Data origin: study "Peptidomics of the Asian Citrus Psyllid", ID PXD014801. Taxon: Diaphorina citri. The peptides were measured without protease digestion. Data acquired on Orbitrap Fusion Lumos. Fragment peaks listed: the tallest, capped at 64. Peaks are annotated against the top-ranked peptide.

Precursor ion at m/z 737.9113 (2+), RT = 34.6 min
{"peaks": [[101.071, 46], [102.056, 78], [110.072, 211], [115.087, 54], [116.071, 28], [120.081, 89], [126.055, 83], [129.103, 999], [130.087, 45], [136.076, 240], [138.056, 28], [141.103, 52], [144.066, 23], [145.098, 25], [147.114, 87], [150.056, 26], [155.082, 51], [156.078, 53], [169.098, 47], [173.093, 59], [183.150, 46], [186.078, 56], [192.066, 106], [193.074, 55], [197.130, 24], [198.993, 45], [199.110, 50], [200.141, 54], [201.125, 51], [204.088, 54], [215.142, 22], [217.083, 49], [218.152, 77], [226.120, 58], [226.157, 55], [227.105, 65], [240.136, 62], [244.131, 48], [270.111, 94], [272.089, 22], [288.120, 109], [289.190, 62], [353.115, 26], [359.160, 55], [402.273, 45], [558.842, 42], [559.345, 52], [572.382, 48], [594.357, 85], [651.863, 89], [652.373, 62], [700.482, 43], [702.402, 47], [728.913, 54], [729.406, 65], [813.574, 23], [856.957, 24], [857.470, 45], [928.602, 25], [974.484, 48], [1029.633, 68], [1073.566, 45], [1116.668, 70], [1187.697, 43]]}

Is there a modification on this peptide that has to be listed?
None.

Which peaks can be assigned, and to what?
y1 (147.114); y2 (218.152); y3 (289.190); y4 (402.273); y6 (572.382); y7 (700.482); y8 (813.574); y9 (928.602); y10 (1029.633); y11 (1116.668); y11(2+) (558.842); y12 (1187.697); y12(2+) (594.357); y13(2+) (651.863); y14(2+) (702.402); b2 (173.093); b3 (288.120); b4 (359.160); b10 (974.484); b11 (1073.566); y1-H2O (129.103); y1-NH3 (130.087); y2-H2O (200.141); y2-NH3 (201.125); b2-H2O (155.082); b3-H2O (270.111); a2 (145.098); p-H2O(2+) (728.913); p-NH3(2+) (729.406); y11(2+)+i (559.345)

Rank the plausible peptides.
1) ATDASTDLKAVLAAK	0.99

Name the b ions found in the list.
b2, b3, b4, b10 and b11.

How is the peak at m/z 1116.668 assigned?
mz=1116.668; ion=y11; description=the last 11 residues (STDLKAVLAAK), charge 1+

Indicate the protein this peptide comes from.
Citrate synthase (LOC103505689, A0A1S3CUV0), residues 25 to 39 (other genes whose proteins hold it: 1).

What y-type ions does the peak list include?
y1, y2, y3, y4, y6, y7, y8, y9, y10, y11, y12, y13 and y14.